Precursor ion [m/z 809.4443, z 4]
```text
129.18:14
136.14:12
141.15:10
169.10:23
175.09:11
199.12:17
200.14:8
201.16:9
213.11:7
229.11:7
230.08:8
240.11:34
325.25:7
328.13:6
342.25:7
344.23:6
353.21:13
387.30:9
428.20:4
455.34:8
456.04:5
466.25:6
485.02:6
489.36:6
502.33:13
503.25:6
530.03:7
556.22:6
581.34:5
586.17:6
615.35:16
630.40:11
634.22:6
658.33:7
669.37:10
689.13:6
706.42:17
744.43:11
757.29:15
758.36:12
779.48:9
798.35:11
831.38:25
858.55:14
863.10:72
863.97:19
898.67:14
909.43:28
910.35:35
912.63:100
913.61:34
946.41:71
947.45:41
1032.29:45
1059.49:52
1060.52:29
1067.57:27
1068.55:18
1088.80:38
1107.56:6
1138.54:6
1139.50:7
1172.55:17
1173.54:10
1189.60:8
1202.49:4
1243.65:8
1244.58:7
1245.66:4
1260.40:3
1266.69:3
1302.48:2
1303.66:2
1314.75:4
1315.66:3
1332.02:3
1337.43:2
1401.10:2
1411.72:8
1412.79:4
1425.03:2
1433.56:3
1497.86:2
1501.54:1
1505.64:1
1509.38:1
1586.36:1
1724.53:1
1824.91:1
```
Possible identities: {"VKSQAIEGLVK[Carbamyl]ANDIDVPAALIDSEIDVLR": 0.35, "[Carbamyl]-VKSQAIEGLVKANDIDVPAALIDSEIDVLR": 0.15, "VK[Carbamyl]SQAIEGLVKANDIDVPAALIDSEIDVLR": 0.10}
Fragment ions (top candidate): {"y1": 175.09, "y3": 387.30, "y4": 502.33, "y4 M+1": 503.25, "y5": 615.35, "b12^2": 634.22, "y13^2": 706.42, "y6": 744.43, "y7": 831.38, "b16^2": 863.10, "b9-17": 909.43, "b17^2": 912.63, "y8": 946.41, "y8 M+1": 947.45, "b20^2": 1032.29, "y9": 1059.49, "y9 M+1": 1060.52, "b21^2": 1088.80, "y10": 1172.55, "y10 M+1": 1173.54, "y11": 1243.65, "y11 M+1": 1244.58, "y12": 1314.75, "y12 M+1": 1315.66, "y13": 1411.72, "y13 M+1": 1412.79}

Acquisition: The peptides come from proteins digested with trypsin. Fragmentation by HCD; spectra measured on Orbitrap Fusion. The fragment scans are low resolution (about ±0.5 m/z).